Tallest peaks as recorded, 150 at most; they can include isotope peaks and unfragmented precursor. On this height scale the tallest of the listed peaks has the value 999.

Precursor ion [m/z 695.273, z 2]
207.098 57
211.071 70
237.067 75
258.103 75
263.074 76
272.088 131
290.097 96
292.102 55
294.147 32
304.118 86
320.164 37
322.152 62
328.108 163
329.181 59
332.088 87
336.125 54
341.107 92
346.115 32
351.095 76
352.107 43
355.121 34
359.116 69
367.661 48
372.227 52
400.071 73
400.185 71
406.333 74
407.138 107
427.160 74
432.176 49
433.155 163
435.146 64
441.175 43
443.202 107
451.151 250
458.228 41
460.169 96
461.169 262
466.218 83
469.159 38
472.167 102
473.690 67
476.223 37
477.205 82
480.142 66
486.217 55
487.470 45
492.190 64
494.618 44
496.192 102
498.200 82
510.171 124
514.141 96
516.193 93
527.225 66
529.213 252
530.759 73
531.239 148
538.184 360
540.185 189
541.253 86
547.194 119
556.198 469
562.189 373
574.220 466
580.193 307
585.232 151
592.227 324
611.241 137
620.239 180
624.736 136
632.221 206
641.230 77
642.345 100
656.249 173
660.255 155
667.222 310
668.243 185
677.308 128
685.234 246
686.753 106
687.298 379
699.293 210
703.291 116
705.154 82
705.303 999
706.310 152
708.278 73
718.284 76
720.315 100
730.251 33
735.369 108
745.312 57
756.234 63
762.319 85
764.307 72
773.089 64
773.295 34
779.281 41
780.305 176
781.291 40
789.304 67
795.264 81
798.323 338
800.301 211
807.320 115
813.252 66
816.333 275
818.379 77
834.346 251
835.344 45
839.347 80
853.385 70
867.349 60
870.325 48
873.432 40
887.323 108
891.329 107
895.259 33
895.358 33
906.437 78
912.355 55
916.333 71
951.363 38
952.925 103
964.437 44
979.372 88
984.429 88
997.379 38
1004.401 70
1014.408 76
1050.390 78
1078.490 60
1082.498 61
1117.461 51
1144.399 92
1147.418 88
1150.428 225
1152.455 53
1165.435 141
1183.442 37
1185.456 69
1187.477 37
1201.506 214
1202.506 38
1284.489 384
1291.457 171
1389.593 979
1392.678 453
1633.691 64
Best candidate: DSSSTNLESM[+15.9949]DTS (90%)
Modifications: oxidation on M10 | Molecular formula: C51H84N14O29S | Intensity explained: 36% | Bonds covered: 9 of 12 | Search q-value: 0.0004 | Species: Mus musculus | Precursor neutral mass: 1388.531 Da
Labelled peaks: 207.098 is y2; 469.159 is y4; 556.198 is y5; 685.234 is y6; 798.323 is y7; 912.355 is y8; 1187.477 is y11; 290.097 is b3; 592.227 is b6; 705.303 is b7; 834.346 is b8; 1183.442 is b11; 1284.489 is b12; 304.118 is y3-H2O; 451.151 is y4-H2O; 492.190 is y5-CH4SO; 538.184 is y5-H2O; 667.222 is y6-H2O; 780.305 is y7-H2O; 272.088 is b3-H2O; 359.116 is b4-H2O; 460.169 is b5-H2O; 574.220 is b6-H2O; 687.298 is b7-H2O; 816.333 is b8-H2O; 1050.390 is b10-H2O; 1165.435 is b11-H2O; 677.308 is a7; 686.753 is prec-NH3++; 329.181 is int TNL; 458.228 is int TNLE; 706.310 is b7 isotope; 835.344 is b8 isotope

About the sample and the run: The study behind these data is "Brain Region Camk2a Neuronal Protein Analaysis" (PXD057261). Species: Mus musculus. Experimental condition: extract: BONCAT-labelled protein enrichment (DBCO beads). Protein digestion was performed with trypsin. MS instrument: timsTOF Pro.